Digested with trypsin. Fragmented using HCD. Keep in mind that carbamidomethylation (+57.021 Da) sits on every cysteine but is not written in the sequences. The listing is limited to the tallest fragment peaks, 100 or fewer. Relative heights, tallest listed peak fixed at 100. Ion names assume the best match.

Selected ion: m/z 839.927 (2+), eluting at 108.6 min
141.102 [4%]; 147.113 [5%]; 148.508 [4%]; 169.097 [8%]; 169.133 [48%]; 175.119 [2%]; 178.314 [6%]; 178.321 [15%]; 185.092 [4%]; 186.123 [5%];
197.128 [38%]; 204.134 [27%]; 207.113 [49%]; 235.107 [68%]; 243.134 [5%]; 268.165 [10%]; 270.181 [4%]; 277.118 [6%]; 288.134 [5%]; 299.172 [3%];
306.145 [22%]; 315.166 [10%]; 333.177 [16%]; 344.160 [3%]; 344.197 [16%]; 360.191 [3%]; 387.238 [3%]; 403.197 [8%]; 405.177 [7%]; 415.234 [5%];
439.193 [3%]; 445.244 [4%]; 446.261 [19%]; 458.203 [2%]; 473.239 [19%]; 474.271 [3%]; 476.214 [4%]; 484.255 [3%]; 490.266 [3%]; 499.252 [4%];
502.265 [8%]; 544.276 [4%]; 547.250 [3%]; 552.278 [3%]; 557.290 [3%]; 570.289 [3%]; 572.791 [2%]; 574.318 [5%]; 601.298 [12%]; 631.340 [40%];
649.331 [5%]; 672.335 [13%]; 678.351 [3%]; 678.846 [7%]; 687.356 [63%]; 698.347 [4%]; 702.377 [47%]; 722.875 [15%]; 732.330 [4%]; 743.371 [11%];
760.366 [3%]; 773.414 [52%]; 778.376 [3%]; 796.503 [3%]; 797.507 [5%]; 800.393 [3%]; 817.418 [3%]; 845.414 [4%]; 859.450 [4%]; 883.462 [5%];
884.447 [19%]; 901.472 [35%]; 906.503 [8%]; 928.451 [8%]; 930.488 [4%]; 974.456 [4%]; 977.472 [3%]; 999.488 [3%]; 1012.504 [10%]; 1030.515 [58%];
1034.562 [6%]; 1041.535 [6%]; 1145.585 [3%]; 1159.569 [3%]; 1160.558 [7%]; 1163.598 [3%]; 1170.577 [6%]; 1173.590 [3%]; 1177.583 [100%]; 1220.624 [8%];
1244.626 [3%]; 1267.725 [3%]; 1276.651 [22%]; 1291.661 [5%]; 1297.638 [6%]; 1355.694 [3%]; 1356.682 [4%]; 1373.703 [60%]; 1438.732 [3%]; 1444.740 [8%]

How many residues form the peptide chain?
The peptide has 16 residues.

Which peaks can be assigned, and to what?
147.11 [y1] | 204.13 [y2] | 333.18 [y3] | 446.26 [y4] | 574.32 [y5] | 631.34 [y6] | 702.38 [y7] | 773.41 [y8] | 901.47 [y9] | 1030.52 [y10] | 1177.58 [y11] | 1276.65 [y12] | 1373.70 [y13] | 687.36 [y13^2] | 1444.74 [y14] | 722.88 [y14^2] | 235.11 [b2] | 306.15 [b3] | 403.20 [b4] | 502.27 [b5] | 649.33 [b6] | 778.38 [b7] | 977.47 [b9] | 186.12 [y2-H2O] | 315.17 [y3-H2O] | 557.29 [y5-NH3] | 883.46 [y9-H2O] | 884.45 [y9-NH3] | 1012.50 [y10-H2O] | 1159.57 [y11-H2O] | 1160.56 [y11-NH3] | 1355.69 [y13-H2O] | 1356.68 [y13-NH3] | 678.35 [y13-H2O^2] | 678.85 [y13-NH3^2] | 288.13 [b3-H2O] | 484.26 [b5-H2O] | 760.37 [b7-H2O] | 207.11 [a2] | 474.27 [a5] | 141.10 [int AP-CO] | 169.10 [int AP] | 169.13 [int PV-CO] | 197.13 [int PV] | 243.13 [int LE] | 268.17 [int APV] | 277.12 [int FE] | 299.17 [int GQL] | 344.20 [int PVF] | 405.18 [int FEQ] | 415.23 [int FAPV] | 473.24 [int PVFE] | 476.21 [int FEQA] | 601.30 [int PVFEQ] | 672.34 [int PVFEQA]

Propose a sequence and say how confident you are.
SFAPVFEQAAGQLEGK
Estimated confidence: 99%

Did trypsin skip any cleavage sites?
No missed cleavages.

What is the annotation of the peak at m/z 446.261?
The signal at m/z 446.261 is annotated y4: the last 4 residues (LEGK), charge 1+.

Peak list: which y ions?
y1, y2, y3, y4, y5, y6, y7, y8, y9, y10, y11, y12, y13 and y14.